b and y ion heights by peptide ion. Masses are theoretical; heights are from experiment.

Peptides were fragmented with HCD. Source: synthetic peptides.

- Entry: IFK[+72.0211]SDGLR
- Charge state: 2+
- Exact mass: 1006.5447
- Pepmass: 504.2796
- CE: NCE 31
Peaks
175.1190[43%] y1
261.1598[12%] b2
288.2030[8%] y2
345.2245[28%] y3
374.2034[27%] y6++
447.7376[29%] y7++
460.2514[8%] y4
461.2758[26%] b3
547.2834[74%] y5
663.3348[1%] b5
747.3995[100%] y6
833.4404[1%] b7
894.4680[48%] y7

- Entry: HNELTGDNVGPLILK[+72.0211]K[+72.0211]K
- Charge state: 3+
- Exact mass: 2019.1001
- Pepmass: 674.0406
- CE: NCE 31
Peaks
147.1128[68%] y1
252.1091[11%] b2
274.1761[12%] y3++
298.1454[29%] b5++
347.2289[36%] y2
381.1517[20%] b3
441.1910[17%] b8++
490.7253[19%] b9++
492.3286[78%] y7++
494.2358[23%] b4
519.2360[18%] b10++
520.8394[22%] y8++
547.3450[79%] y3
595.2834[46%] b5
627.3950[3%] y10++
652.3049[19%] b6
660.4291[100%] y4
767.3318[78%] b7
773.5131[83%] y5
881.3748[90%] b8
886.5972[30%] y6
937.5045[1%] b16++
980.4432[31%] b9
983.6500[57%] y7
1037.4647[32%] b10
1040.6714[65%] y8
1139.7399[6%] y9
1247.6014[6%] b12

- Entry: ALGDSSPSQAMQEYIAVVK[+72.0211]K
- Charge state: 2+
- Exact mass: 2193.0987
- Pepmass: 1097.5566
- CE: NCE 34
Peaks
147.1128[44%] y1
185.1284[45%] b2
242.1499[27%] b3
347.2289[100%] y2
446.2973[50%] y3
545.3657[26%] y4
616.4028[47%] y5

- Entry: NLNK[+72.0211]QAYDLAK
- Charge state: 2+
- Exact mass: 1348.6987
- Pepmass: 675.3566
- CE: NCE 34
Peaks
147.1128[100%] y1
218.1499[54%] y2
228.1343[82%] b2
331.2340[39%] y3
342.1772[12%] b3
446.2609[35%] y4
542.2933[27%] b4
609.3243[53%] y5
680.3614[98%] y6
808.4199[41%] y7
1008.5360[61%] y8
1122.5790[75%] y9

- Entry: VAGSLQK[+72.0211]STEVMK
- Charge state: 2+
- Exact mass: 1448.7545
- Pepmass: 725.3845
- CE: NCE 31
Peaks
147.1128[66%] y1
171.1128[66%] b2
228.1343[22%] b3
278.1533[58%] y2
315.1663[35%] b4
377.2217[23%] y3
428.2504[9%] b5
506.2643[15%] y4
511.7630[17%] y8++
556.3090[9%] b6
568.3050[21%] y9++
607.3120[19%] y5
640.3317[11%] y11++
652.3317[5%] b12++
675.8503[2%] y12++
694.3440[80%] y6
756.4250[4%] b7
894.4601[100%] y7
1022.5187[30%] y8
1073.5474[6%] b10
1135.6028[23%] y9
1222.6348[19%] y10
1279.6562[30%] y11
1350.6934[17%] y12

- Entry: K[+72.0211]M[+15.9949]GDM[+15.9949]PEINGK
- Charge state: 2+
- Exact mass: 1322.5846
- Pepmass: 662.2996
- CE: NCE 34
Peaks
147.1128[66%] y1
204.1343[11%] y2
318.1772[16%] y3
431.2613[19%] y4
560.3038[28%] y5
589.2468[100%] b10++